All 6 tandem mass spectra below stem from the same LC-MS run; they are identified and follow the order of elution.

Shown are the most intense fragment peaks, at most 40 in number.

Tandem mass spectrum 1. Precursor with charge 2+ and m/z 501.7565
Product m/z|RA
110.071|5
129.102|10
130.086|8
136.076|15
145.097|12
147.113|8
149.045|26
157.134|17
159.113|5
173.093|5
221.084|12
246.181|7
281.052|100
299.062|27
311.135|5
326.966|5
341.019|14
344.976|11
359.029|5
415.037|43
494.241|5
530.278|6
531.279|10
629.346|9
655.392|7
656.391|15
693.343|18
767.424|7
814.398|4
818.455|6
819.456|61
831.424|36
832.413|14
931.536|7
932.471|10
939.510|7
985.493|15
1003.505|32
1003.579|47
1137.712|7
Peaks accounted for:
145.097  a2
129.102  y1-H2O
629.346  y5
147.113  y1
130.086  y1-NH3
246.181  y2
530.278  y4
110.071  imm. H
173.093  b2
Best hit: ATSNVHM[+15.9949]VK - strong
Formula: C41H71N13O14S | Share of listed intensity explained: 10% | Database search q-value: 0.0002 | Protein: KN motif and ankyrin repeat domain-containing protein 2 (KANK2, Q63ZY3) | Species: Homo sapiens | Measured neutral mass: 1001.498 Da

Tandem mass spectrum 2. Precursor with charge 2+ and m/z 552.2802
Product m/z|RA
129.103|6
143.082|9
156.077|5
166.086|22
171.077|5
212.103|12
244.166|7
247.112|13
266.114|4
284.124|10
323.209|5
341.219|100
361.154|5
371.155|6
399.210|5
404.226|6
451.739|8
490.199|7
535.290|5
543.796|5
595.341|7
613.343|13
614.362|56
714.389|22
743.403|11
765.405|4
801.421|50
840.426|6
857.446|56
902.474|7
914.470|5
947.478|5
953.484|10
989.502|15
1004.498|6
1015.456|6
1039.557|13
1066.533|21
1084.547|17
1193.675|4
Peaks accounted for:
614.362  y5
857.446  y7
247.112  b2
743.403  y6
490.199  b4
404.226  y3
840.426  y7-NH3
361.154  b3
Best hit: VM[+15.9949]NEPITQR - very strong
Formula: C45H78N14O16S | Share of listed intensity explained: 28% | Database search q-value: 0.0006 | Protein: FRAS1-related extracellular matrix protein 1 (FREM1, Q5H8C1) | Species: Homo sapiens | Measured neutral mass: 1102.546 Da

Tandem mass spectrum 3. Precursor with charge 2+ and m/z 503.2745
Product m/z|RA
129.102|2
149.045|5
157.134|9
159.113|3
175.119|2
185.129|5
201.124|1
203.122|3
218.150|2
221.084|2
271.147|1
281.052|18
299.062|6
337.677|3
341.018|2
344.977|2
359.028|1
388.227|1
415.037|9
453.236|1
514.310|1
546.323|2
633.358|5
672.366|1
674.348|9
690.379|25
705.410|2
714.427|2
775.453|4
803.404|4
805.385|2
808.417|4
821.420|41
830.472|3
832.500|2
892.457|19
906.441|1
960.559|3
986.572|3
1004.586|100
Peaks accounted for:
821.420  y9
690.379  y8
892.457  y10
157.134  a2
185.129  b2
633.358  y7
803.404  y9-H2O
546.323  y6
129.102  y1-H2O
218.150  y2
201.124  y2-NH3
672.366  y8-H2O
Best hit: IAMGSGTAVAK - very strong
Formula: C42H76N12O14S | Share of listed intensity explained: 37% | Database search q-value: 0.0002 | Measured neutral mass: 1004.534 Da

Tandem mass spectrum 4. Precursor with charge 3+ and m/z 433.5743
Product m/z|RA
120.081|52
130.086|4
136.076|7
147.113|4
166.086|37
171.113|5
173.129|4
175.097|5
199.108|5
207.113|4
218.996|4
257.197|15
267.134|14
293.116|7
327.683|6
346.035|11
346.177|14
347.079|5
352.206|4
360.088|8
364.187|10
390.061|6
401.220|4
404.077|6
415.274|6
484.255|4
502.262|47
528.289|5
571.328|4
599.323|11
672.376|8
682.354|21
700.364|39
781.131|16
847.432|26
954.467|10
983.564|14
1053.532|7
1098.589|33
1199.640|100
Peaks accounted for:
1199.640  y10
1098.589  y9
983.564  y8
1053.532  b9
173.129  a2
147.113  y1
130.086  y1-NH3
Best hit: VTDNPRELQVK - very strong
Formula: C55H95N17O19 | Share of listed intensity explained: 28% | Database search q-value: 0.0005 | Protein: Modulator of apoptosis 1 (MOAP1, Q96BY2) | Species: Homo sapiens | Measured neutral mass: 1297.701 Da

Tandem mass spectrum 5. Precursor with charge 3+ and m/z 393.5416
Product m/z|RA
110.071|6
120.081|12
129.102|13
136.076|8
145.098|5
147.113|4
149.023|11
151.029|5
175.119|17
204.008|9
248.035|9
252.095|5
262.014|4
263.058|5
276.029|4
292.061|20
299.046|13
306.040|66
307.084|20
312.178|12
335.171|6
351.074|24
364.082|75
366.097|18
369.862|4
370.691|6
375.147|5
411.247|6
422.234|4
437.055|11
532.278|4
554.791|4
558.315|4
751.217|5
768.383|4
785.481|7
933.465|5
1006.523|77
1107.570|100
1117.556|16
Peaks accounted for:
1107.570  y8
1006.523  y7
175.119  y1
312.178  y2
120.081  imm. F
136.076  imm. Y
110.071  imm. H
411.247  y3
145.098  a2
558.315  y4
369.862  y8+++
422.234  y6++
Best hit: ATYREFVHR - very strong
Formula: C53H79N17O14 | Share of listed intensity explained: 40% | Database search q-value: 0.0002 | Protein: Protein orai-3 (ORAI3, Q9BRQ5) | Species: Homo sapiens | Measured neutral mass: 1177.603 Da

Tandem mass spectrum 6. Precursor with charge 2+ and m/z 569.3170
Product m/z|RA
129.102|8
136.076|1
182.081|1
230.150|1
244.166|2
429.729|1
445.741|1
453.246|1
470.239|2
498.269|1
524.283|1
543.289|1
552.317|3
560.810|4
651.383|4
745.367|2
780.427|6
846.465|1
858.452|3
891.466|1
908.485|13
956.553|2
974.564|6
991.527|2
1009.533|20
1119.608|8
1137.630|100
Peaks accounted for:
1137.630  p
1009.533  y8
908.485  y7
780.427  y6
651.383  y5
560.810  p-NH3++
552.317  y4
956.553  b8
991.527  y8-H2O
891.466  y7-NH3
230.150  b2
136.076  imm. Y
182.081  y1
445.741  y7-H2O++
Best hit: KTQEVTLRY - very strong
Formula: C50H84N14O16 | Share of listed intensity explained: 81% | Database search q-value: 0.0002 | Protein: Peroxidasin homolog (PXDN, Q92626) | Species: Homo sapiens | Measured neutral mass: 1136.619 Da

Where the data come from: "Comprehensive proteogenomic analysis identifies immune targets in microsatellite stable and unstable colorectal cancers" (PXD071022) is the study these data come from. Organism of origin: Homo sapiens. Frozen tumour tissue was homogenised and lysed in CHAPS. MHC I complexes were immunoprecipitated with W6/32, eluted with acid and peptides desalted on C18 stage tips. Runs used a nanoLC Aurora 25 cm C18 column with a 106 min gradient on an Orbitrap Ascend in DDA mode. The sample: material: primary tumor tissue (colon); clinical group: gastrointestinal stromal tumor; extract: HLA class I peptides (W6/32 immunoprecipitation). Measurement was carried out with no protease digestion. MS used: Orbitrap Ascend.